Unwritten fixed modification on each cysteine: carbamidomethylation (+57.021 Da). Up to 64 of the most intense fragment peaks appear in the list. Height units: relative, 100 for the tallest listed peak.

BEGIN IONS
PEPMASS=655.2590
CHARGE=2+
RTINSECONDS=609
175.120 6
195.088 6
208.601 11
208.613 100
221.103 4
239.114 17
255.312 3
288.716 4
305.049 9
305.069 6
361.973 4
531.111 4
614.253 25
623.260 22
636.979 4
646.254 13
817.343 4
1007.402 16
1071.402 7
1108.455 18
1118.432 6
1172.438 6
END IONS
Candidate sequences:
* HTCM[Oxidation]ENSVCR	0.90
Modified residues: oxidation on M4 | Chemical formula: C48H80N18O19S3 | Cleavages seen: 3 of 9 | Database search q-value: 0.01 | Protein's organism: Mus musculus
Peak annotations: 623.260 p-64(2+); 1108.455 y9-64; 239.114 b2; 1007.402 y8-64; 646.254 p-18(2+); 1071.402 y8; 1172.438 y9; 175.120 y1; 221.103 b2-18

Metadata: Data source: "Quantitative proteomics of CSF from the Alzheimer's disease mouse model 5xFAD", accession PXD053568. Sample organism: Mus musculus. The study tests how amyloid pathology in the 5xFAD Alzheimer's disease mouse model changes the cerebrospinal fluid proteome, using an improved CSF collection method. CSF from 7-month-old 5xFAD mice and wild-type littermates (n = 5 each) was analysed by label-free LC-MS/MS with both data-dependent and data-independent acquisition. Sample details: material: cerebrospinal fluid. The proteins had been digested by trypsin. These are HCD spectra acquired on Q Exactive HF.